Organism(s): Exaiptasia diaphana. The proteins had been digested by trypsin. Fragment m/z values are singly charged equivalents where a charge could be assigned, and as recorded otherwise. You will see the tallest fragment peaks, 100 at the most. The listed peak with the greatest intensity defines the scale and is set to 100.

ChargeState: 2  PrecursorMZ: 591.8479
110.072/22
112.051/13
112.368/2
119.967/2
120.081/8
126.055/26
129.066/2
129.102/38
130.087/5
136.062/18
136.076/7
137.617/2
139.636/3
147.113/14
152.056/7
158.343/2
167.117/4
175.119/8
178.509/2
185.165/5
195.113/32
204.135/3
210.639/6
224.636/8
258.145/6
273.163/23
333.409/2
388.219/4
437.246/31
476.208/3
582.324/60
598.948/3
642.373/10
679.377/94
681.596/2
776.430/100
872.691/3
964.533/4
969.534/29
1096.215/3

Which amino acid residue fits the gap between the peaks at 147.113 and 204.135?
Gap 57.022: glycine (G), residue mass 57.021.

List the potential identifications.
VLPPPPPPPSGK (0.99)

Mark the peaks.
129.102 [y1-H2O], 130.087 [y1-NH3], 147.113 [y1], 167.117 [int. PP-CO], 185.165 [a2], 195.113 [int. PP], 204.135 [y2], 388.219 [y4], 437.246 [y9++], 582.324 [y6], 679.377 [y7], 776.430 [y8]

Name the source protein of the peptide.
VWFA domain-containing protein (A0A913YPL1), residues 2939 to 2950.